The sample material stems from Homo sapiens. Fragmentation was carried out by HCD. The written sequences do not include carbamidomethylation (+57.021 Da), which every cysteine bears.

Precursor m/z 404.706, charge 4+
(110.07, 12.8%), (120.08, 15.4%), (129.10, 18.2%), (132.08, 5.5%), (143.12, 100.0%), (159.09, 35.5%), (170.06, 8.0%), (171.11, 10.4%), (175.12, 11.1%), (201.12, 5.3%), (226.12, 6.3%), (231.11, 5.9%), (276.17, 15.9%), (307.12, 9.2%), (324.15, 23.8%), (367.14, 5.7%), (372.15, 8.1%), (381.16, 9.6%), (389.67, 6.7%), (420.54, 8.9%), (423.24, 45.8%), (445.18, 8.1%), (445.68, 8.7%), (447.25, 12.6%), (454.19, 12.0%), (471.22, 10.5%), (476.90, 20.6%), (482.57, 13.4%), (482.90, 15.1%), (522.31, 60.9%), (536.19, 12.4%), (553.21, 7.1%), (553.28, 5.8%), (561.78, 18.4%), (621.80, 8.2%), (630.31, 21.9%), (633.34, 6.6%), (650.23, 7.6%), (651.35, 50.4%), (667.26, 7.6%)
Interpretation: GIWHNDNKSFLVW
Confidence in the match: probable
Alternatives: none
Mods: none | Elemental formula: C77H106N20O19 | Intensity explained: 55% | Cleavages seen: 5 of 12 | Taxon: Homo sapiens | Measured neutral mass: 1614.795 Da
Identified fragments:
110.07 → imm(H)
120.08 → imm(F)
143.12 → a2
159.09 → imm(W)
171.11 → b2
324.15 → WH internal
367.14 → HND internal
420.54 → y10(3+)
447.25 → y7(2+)
482.57 → y11(3+)
482.90 → y11(3+)+i
553.21 → WHND internal
553.28 → y9-NH3(2+)
561.78 → y9(2+)
621.80 → y10-NH3(2+)
630.31 → y10(2+)
633.34 → y5-H2O
651.35 → y5